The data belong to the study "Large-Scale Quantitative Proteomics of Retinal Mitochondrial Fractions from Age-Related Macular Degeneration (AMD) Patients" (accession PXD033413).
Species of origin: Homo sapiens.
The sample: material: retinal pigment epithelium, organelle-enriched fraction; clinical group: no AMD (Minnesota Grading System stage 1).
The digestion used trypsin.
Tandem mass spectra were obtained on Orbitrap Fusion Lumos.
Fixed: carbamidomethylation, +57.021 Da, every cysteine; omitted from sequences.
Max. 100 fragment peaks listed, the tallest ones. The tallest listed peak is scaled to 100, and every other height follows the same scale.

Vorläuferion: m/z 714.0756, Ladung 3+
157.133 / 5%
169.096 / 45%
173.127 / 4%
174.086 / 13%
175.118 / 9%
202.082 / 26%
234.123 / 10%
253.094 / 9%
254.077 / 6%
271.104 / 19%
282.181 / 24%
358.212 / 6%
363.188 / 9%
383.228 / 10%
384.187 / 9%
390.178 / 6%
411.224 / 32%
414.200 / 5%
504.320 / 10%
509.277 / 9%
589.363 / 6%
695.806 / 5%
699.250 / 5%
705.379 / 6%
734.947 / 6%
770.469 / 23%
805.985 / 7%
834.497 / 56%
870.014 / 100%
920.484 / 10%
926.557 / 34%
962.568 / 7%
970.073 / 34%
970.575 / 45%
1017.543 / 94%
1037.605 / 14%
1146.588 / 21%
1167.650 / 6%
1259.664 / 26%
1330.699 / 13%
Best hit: NSSLAGAAFLLLCLLHKRR (prob. 90%)
Mods: only the fixed ones; Chemical formula: C95H162N30O24S; Monoisotopic mass: 2139.2099 Da; Share of listed intensity explained: 49%; Bonds covered: 8 of 18; Order taken from the database: N1-S2, F9-R18
Fragment matches:
mz,ion
174.086,a2
175.118,y1
202.082,b2
271.104,b3-H2O
384.187,b4-H2O
734.947,y11 2+
770.469,y12 2+
805.985,y13 2+
834.497,y14 2+
870.014,y15 2+
926.557,y16 2+
970.073,y17 2+
970.575,y17 2+ M+1